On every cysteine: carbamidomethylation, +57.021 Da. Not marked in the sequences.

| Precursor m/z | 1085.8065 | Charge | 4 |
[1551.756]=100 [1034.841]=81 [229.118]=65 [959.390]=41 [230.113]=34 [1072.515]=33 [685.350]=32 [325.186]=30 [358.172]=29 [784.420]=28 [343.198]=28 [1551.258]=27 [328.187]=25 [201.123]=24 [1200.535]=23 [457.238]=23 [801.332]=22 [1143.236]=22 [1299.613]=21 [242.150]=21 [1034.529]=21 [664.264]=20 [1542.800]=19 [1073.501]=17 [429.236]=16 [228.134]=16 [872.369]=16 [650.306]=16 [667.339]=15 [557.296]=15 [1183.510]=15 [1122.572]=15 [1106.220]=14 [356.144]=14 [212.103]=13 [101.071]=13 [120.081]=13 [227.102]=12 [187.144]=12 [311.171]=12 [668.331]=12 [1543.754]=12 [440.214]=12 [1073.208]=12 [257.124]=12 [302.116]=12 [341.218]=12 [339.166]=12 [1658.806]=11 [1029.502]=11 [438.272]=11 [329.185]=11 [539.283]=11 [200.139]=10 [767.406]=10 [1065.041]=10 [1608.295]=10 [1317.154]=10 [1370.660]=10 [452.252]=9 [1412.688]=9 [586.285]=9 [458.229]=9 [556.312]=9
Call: VEVTQQVLQTLPEENYQVLHFLTAFLVQISAHCDQNK
How sure: probable, 90%
Close rivals: none
Modifications: only the fixed ones | Molecular formula: C194H303N51O60S | Theoretical neutral mass: 4339.1947 Da | Mass error: +0.5 ppm | Matched intensity: 63% | Bond coverage: 16 of 36 | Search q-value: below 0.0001 | Protein match: Rho GTPase-activating protein 1 (Arhgap1, Q5FWK3) | Location: 350-386 | Species: Mus musculus
Fragment assignments:
[1551.756]=100[?] [1034.841]=81[?] [229.118]=65[b2] [959.390]=41[y8] [230.113]=34[internal TQ] [1072.515]=33[?] [685.350]=32[b6] [325.186]=30[internal LQT-H2O] [358.172]=29[y9+++] [784.420]=28[b7] [343.198]=28[internal LQT] [1551.258]=27[y26++] [328.187]=25[b3] [201.123]=24[a2] [1200.535]=23[y10] [457.238]=23[internal VTQQ] [801.332]=22[y6] [1143.236]=22[?] [1299.613]=21[y11] [242.150]=21[internal LQ] [1034.529]=21[y26+++] [664.264]=20[y5] [1542.800]=19[?] [1073.501]=17[?] [429.236]=16[b4] [228.134]=16[internal QV] [872.369]=16[y7] [650.306]=16[y11++] [667.339]=15[b6-H2O] [557.296]=15[b5] [1183.510]=15[y10-NH3] [1122.572]=15[?] [1106.220]=14[?] [356.144]=14[internal PEE] [212.103]=13[internal TQ-H2O] [101.071]=13[imm(Q)] [120.081]=13[imm(F)] [227.102]=12[internal PE] [187.144]=12[?] [311.171]=12[internal VTQ-H2O] [668.331]=12[b6-NH3] [1543.754]=12[?] [440.214]=12[?] [1073.208]=12[?] [257.124]=12[internal QQ] [302.116]=12[?] [341.218]=12[internal QVL] [339.166]=12[?] [1658.806]=11[?] [1029.502]=11[?] [438.272]=11[?] [329.185]=11[internal VTQ] [539.283]=11[b5-H2O] [200.139]=10[internal QV-CO] [767.406]=10[b7-NH3] [1065.041]=10[y18++] [1608.295]=10[?] [1317.154]=10[?] [1370.660]=10[?] [452.252]=9[?] [1412.688]=9[y12] [586.285]=9[?] [458.229]=9[?] [556.312]=9[?]

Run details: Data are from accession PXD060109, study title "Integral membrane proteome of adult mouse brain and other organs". Origin (species): Mus musculus. Sample conditions: genotype: wild type; material: spleen; extract: integral membrane fraction (carbonate-extracted); time: adult. Peptides were generated by digestion with trypsin.